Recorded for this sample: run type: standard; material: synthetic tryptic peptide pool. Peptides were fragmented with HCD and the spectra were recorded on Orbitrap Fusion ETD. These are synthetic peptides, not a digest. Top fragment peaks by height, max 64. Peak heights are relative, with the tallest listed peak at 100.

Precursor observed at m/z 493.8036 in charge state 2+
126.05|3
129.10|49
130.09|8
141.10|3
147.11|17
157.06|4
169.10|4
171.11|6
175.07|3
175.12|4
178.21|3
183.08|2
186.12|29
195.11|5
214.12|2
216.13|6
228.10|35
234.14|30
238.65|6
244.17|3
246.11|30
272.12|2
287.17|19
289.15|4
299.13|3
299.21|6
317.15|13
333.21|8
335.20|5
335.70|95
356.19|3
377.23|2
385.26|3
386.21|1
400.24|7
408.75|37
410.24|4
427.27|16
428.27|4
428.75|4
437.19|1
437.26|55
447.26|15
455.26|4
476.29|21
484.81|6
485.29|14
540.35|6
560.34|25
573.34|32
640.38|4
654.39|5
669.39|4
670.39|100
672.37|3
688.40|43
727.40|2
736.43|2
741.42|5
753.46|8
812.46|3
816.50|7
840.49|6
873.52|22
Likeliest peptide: LGKQINVSK
Certainty: very high
Mods: none
Calculated monoisotopic mass: 985.5920 Da
Share of listed intensity explained: 73%
Bonds covered: 8 of 8
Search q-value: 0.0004
Observed mass: 985.593 Da
What each peak is: 129.10 y1-18, 130.09 y1-17, 147.11 y1, 171.11 b2, 186.12 internal GK, 214.12 internal NV, 216.13 y2-18, 234.14 y2, 299.21 b3, 333.21 y3, 335.70 y6-18^2+, 356.19 internal QIN, 377.23 b7^2+, 400.24 y7-17^2+, 408.75 y7^2+, 410.24 b4-17, 427.27 b4, 428.27 b4 iso1, 428.75 y8-17^2+, 437.26 y8^2+, 447.26 y4, 455.26 internal QINV, 485.29 precursor-17^2+, 540.35 b5, 560.34 y5, 654.39 b6, 670.39 y6-18, 688.40 y6, 736.43 b7-17, 753.46 b7, 816.50 y7, 840.49 b8, 873.52 y8